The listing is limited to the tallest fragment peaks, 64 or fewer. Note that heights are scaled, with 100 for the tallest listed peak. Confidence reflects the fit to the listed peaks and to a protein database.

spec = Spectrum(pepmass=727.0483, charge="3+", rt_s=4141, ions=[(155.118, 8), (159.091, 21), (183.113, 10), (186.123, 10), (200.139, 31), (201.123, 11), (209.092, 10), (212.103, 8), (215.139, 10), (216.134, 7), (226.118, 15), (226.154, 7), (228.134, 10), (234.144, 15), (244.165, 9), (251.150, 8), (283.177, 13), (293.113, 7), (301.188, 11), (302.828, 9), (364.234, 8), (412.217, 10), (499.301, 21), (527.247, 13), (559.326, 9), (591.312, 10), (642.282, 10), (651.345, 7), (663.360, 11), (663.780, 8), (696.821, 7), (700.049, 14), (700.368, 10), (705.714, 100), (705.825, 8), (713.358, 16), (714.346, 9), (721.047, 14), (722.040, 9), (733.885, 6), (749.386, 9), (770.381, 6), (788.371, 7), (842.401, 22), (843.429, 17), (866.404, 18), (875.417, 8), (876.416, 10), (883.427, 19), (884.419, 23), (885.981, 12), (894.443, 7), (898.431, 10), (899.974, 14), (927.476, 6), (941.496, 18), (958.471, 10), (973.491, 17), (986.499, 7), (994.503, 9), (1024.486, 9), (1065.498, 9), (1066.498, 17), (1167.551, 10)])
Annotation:
234.14  y(2) +SK
733.89  y(13) 2+
228.13  b(2) +NL
713.36  b(6)
842.40  b(7) +E
749.39  b(13) 2+
843.43  b(15) 2+ +TS
899.97  b(16) 2+ +I
973.49  b(17) 2+ +M(+15.99)
216.13  y(2)-H2O
200.14  a(2)
705.71  precursor-CH4SO 3+
721.05  precursor-H2O 3+
Leading candidate: NLRDVDEVSSLLRTSIM(+15.99)SK - 0.90
PTMs: oxidation on M17
Error: -3.8 ppm
Matched intensity: 34%
Bonds covered: 7 of 18
Order not shown by the fragments: N1-L2, R3-D6, V8-R13, T14-S15, S18-K19

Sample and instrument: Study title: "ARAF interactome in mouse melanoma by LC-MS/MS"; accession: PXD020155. Species: Mus musculus. NP40 lysis; anti-ARAF immunoprecipitation with protein-A magnetic beads; on-bead trypsin/LysC digestion; C18 StageTip desalting; nanoLC on a 50 cm C18 column; Q Exactive HF-X, data-dependent top-20 HCD, label-free. Sample conditions: strain: NRAS-mutated mouse melanoma cells; material: cultured melanoma cells; medium: HAM F-12 with 10% fetal bovine serum; extract: anti-ARAF immunoprecipitation, on-bead tryptic digest. Enzymatic digestion was performed using trypsin. Tandem mass spectra were obtained on Q Exactive HF-X by means of HCD fragmentation.